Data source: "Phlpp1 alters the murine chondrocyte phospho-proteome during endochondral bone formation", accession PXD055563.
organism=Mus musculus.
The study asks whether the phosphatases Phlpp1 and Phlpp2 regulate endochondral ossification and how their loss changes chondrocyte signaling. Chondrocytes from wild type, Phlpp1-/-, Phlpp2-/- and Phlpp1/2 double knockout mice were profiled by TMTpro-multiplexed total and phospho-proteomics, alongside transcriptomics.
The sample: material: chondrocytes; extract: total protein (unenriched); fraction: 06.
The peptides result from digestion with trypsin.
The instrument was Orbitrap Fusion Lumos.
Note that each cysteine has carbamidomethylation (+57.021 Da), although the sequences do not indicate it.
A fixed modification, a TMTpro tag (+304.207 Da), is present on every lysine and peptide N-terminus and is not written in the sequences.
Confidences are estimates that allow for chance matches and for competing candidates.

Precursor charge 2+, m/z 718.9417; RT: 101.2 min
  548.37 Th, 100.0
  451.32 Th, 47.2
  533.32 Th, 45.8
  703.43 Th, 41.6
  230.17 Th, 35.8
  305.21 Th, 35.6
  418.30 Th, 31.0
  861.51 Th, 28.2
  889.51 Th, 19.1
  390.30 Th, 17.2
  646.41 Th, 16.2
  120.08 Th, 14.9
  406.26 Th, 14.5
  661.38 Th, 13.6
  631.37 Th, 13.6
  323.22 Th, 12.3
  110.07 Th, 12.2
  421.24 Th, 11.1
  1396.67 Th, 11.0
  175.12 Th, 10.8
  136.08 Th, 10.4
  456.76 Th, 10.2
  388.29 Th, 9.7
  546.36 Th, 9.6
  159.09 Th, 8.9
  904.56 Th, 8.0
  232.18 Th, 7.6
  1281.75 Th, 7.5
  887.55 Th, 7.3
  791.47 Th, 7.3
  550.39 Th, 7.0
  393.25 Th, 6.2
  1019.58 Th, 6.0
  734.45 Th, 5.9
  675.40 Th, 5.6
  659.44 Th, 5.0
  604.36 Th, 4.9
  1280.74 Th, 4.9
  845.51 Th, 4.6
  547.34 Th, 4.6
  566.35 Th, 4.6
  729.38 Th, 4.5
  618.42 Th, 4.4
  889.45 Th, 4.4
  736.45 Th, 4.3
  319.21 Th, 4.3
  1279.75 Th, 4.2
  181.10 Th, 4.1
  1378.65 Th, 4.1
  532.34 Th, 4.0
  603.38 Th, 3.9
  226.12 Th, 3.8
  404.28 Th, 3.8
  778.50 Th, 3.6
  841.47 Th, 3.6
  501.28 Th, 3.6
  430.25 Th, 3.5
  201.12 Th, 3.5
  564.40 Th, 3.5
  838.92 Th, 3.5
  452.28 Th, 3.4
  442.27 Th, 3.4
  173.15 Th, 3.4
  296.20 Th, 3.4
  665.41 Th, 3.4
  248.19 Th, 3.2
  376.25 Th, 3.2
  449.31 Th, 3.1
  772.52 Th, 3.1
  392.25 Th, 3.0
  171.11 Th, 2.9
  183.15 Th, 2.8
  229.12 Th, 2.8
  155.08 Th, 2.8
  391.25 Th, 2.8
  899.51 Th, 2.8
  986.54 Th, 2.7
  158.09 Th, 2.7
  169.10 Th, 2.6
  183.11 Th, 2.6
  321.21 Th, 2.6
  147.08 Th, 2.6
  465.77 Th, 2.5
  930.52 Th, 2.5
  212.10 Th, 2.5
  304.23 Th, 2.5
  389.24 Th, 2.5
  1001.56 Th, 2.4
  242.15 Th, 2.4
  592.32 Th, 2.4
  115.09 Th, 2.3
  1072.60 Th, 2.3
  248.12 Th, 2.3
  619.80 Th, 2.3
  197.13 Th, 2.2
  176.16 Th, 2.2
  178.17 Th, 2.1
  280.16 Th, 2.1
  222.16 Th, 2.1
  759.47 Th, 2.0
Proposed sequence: LDLGWPK
ID confidence: 0.99
Lower-ranked matches: none
Modified residues: only the fixed ones
Formula: C56[13C]14H111N11[15N]4O16
Theoretical neutral mass: 1435.8684 Da
Mass error: +0.3 ppm
Cleavages seen: 6 of 6
Protein match: NHL repeat-containing protein 3 (Nhlrc3, Q8CCH2)
Location: 48-54
Residues the ladder does not order: none
Peak labels:
imm(W) 159.09
int(LG) 171.11
int(DL-CO) 201.12
int(DL) 229.12
tag ion 305.21
a1 390.30
b1 418.30
y1 451.32
b2 533.32
y2 548.37
a3 618.42
b3 646.41
b4 703.43
y3 734.45
y4 791.47
a5 861.51
b5 889.51
y5 904.56
y6 1019.58